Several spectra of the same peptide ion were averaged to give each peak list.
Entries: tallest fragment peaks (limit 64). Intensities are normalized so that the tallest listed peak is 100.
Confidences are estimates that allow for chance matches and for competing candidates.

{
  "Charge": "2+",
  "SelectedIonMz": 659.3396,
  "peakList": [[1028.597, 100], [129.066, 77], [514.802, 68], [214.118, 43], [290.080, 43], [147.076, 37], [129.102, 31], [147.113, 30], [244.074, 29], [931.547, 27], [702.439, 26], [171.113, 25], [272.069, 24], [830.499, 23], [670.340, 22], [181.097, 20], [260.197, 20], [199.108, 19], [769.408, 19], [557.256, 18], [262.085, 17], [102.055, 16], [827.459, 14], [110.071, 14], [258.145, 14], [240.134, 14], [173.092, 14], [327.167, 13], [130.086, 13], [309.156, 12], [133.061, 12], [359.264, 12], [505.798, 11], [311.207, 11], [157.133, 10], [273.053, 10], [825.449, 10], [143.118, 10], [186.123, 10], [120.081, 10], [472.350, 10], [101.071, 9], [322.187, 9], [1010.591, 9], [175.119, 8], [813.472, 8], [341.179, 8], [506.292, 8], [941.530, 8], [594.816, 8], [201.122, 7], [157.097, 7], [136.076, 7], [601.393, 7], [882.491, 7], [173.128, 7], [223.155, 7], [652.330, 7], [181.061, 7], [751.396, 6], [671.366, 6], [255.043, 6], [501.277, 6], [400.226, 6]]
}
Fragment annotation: 147.113 [y(1)+]; 260.197 [y(2)+]; 359.264 [y(3)+]; 472.350 [y(4)+]; 601.393 [y(5)+]; 702.439 [y(6)+]; 830.499 [y(7)+]; 931.547 [y(8)+]; 1028.597 [y(9)+]; 514.802 [y(9)++]; 594.816 [y(10)++]; 290.080 [b(2)+]; 129.102 [y(1)-H2O+]; 130.086 [y(1)-NH3+]; 813.472 [y(7)-NH3+]; 1010.591 [y(9)-H2O+]; 505.798 [y(9)-H2O++]; 506.292 [y(9)-NH3++]; 272.069 [b(2)-H2O+]; 102.055 [a(1)+]; 262.085 [a(2)+]; 171.113 [int(PT-CO)]; 181.097 [int(PT-H2O)]; 199.108 [int(PT)]; 309.156 [int(PTQ-H2O)]; 327.167 [int(PTQ)]; 557.256 [int(PTQTE)]; 670.340 [int(PTQTEI)]; 101.071 [imm. Q]
Putative peptide: EC(cam)PTQTEIVLK
ID confidence: 0.99
PTMs: carbamidomethylation on C2
Matched intensity: 58%
Cleavages seen: 10 of 10
Stretches of unproven order: none

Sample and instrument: The specimen is from Escherichia coli. Dissociation method: HCD.